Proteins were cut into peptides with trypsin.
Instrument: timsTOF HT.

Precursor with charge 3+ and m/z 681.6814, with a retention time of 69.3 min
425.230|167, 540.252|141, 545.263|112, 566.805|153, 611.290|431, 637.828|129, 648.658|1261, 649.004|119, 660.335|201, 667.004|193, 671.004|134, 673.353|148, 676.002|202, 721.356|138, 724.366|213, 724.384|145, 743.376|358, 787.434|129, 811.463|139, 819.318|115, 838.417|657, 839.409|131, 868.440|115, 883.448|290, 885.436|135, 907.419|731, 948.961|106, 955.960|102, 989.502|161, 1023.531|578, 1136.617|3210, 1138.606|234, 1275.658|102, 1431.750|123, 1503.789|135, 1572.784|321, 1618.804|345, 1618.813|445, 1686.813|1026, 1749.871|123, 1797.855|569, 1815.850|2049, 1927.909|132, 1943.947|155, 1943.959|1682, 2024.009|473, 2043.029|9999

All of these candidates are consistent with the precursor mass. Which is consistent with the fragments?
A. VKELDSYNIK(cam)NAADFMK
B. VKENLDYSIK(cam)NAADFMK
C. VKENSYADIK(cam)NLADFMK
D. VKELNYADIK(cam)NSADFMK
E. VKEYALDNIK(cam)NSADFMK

It is C, VKENSYADIK(cam)NLADFMK. Matches (b and y ions) = 9 for A, 10 for B, 18 for C, 10 for D and 10 for E.

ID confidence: fairly high, 90%
Labelled peaks: 540.252 (y4); 611.290 (y5); 724.366 (y6); 838.417 (y7); 1023.531 (y8); 1136.617 (y9); 743.376 (y12(2+)); 1572.784 (y13); 1686.813 (y14); 1815.850 (y15); 1943.959 (y16); 648.658 (y16(3+)); 721.356 (b6); 907.419 (b8); 660.335 (b11(2+)); 1503.789 (b13); 1618.804 (b14); 883.448 (b15(2+)); 948.961 (b16(2+)); 1797.855 (y15-H2O); 676.002 (prec-NH3(3+)); 2043.029 (prec)